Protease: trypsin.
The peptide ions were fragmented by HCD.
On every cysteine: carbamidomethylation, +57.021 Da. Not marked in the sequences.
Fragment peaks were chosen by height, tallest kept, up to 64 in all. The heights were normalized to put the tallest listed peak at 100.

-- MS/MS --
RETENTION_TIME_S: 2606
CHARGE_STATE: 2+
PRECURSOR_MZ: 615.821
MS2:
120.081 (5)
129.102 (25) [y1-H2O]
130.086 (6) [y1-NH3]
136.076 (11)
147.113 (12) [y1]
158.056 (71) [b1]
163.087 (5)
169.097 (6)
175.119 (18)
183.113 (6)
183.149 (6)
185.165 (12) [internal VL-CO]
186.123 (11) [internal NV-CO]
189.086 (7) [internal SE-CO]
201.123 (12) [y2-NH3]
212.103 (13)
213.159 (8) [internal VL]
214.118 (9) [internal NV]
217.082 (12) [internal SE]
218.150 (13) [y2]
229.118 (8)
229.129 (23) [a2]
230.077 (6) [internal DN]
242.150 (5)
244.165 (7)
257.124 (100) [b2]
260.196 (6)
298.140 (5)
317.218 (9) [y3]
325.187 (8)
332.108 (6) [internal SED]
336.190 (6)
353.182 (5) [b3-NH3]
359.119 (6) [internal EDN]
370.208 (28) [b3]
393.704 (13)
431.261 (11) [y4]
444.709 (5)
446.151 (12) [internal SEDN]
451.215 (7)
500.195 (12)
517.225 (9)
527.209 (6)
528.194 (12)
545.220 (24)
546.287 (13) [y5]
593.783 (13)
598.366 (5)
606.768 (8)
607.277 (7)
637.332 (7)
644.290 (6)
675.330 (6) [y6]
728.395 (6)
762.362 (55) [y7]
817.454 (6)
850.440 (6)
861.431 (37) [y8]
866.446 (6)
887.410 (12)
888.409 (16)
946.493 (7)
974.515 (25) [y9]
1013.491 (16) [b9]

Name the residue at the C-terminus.
It is lysine (K).

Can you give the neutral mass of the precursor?
First m/z − 1.00728, then × 2: 1229.627 Da.

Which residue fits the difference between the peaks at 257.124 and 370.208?
The gap amounts to 113.084; the matching residue is leucine or isoleucine (L/I) at residue mass 113.084.

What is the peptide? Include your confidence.
#1 [+43.0058]-NVLVSEDNVAK	99%

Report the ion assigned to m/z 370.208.
m/z 370.208 corresponds to b3, i.e. the first 3 residues (NVL), charge 1+.

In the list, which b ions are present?
b1, b2, b3 and b9.

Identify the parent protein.
Tyrosine-protein kinase CSK (CSK, P41240), residues 319 to 329.